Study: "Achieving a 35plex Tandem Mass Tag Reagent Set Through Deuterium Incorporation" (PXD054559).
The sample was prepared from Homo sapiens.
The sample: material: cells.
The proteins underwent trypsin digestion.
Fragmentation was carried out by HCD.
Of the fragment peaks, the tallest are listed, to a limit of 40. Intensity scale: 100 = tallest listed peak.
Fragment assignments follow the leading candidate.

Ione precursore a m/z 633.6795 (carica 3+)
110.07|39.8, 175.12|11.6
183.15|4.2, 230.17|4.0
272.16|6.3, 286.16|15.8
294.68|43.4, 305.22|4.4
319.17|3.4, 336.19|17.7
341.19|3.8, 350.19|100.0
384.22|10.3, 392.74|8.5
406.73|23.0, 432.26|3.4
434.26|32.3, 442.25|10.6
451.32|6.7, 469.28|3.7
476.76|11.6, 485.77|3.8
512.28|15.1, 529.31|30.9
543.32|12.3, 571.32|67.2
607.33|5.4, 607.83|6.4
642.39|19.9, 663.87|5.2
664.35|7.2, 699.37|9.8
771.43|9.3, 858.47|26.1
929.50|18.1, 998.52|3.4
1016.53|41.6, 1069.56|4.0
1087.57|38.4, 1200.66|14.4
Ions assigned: {"imm(H)": 110.07, "y1": 175.12, "b2^2": 286.16, "intact tag": 305.22, "y3": 319.17, "b3-H2O^2": 341.19, "b3^2": 350.19, "b4^2": 406.73, "y4": 432.26, "b1": 434.26, "b5^2": 442.25, "b6-H2O^2": 476.76, "b6^2": 485.77, "y5-NH3": 512.28, "y5": 529.31, "a2": 543.32, "b2": 571.32, "y6": 642.39, "b3": 699.37, "y7": 771.43, "y8": 858.47, "y9": 929.50, "y10-H2O": 998.52, "y10": 1016.53, "y11-H2O": 1069.56, "y11": 1087.57, "y12": 1200.66}
Best match: (tmtpro)-EHQLASASELPLGSR (99%)
Molecular formula: C75[13C]7H136N22[15N]2O27
Calculated monoisotopic mass: 1898.0182 Da
Precursor mass error: -0.8 ppm
Cleavages seen: 13 of 14
Order not shown by the fragments: G13-S14